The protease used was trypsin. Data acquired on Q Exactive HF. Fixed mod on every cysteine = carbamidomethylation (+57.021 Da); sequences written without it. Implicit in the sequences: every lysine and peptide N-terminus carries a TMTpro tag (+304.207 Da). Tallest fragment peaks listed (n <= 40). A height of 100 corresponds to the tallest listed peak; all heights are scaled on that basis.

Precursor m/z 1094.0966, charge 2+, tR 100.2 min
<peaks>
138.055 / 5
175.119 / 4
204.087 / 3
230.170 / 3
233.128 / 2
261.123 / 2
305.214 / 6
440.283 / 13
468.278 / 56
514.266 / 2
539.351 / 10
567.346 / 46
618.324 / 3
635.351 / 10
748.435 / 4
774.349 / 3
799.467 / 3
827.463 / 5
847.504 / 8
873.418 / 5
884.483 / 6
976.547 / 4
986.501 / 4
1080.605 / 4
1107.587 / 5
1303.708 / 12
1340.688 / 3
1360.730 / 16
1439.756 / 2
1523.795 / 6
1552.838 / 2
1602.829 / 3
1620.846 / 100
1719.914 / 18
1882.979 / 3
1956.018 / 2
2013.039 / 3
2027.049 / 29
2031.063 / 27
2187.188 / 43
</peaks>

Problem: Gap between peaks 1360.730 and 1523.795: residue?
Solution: The gap comes to 163.065. The residue that fits is tyrosine (Y), residue mass 163.063.

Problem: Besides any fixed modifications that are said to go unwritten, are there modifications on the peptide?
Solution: The answer is no.

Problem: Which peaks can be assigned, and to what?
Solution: 175.12 is y1 +R; 635.35 is y5; 748.44 is y6 +L; 847.50 is y7 +V; 976.55 is y8 +E; 1107.59 is y9 +M; 1303.71 is y11 +PV; 1360.73 is y12 +G; 1523.80 is y13 +Y; 1620.85 is y14 +P; 1719.91 is y15 +V; 468.28 is b1 +Y; 567.35 is b2 +V; 827.46 is b4 +PY; 884.48 is b5 +G; 1080.61 is b7 +PV; 1340.69 is b9 +ME; 1439.76 is b10 +V; 1552.84 is b11 +L; 618.32 is y5-NH3; 1602.83 is y14-H2O; 440.28 is a1; 539.35 is a2; 799.47 is a4; 2187.19 is p; 233.13 is int(PY-CO); 261.12 is int(PY); 514.27 is int(PYGPV); 305.21 is whole tag

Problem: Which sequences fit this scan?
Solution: YVPYGPVMEVLPYLSR - 99%